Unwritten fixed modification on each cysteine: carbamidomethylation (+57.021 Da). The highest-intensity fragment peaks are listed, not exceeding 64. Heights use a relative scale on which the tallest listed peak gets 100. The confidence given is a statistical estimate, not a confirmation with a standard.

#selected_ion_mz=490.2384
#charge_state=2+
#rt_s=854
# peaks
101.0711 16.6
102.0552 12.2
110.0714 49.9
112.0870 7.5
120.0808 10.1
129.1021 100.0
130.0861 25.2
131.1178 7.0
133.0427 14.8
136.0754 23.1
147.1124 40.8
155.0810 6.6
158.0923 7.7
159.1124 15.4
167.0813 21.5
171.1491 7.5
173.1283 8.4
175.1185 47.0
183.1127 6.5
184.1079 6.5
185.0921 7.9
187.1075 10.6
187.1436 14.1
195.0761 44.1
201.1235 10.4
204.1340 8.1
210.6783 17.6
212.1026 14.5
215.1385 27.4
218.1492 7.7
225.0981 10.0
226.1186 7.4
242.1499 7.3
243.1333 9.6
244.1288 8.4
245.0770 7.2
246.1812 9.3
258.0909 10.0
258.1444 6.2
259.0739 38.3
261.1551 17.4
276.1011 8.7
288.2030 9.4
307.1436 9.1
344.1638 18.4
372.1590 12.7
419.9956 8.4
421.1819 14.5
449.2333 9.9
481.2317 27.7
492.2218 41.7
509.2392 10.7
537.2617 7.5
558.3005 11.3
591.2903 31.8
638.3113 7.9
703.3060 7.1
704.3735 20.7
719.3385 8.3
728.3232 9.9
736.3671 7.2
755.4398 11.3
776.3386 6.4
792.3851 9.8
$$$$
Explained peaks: 147.1124 is y1, 261.1551 is y2, 421.1819 is y3, 492.2218 is y4, 591.2903 is y5, 704.3735 is y6, 276.1011 is b2, 129.1021 is y1-H2O, 130.0861 is y1-NH3, 244.1288 is y2-NH3, 212.1026 is b2-CH4SO, 258.0909 is b2-H2O, 259.0739 is b2-NH3, 372.1590 is b3-NH3, 101.0711 is a1, 481.2317 is prec-H2O^2, 133.0427 is imm C(cam)
Leading candidate: QM(+15.99)IVACNK (0.99)
Modified residues: oxidation on M2
Chemical formula: C39H70N12O13S2
Monoisotopic mass: 978.4627 Da
Precursor error: -0.4 ppm
Bond coverage: 6 of 7

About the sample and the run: This one is from Actinia fragacea. Experimental condition: material: nematocysts; extract: SDT buffer protein extract, trypsin digest. For digestion, trypsin was used. Acquisition instrument: Q Exactive HF.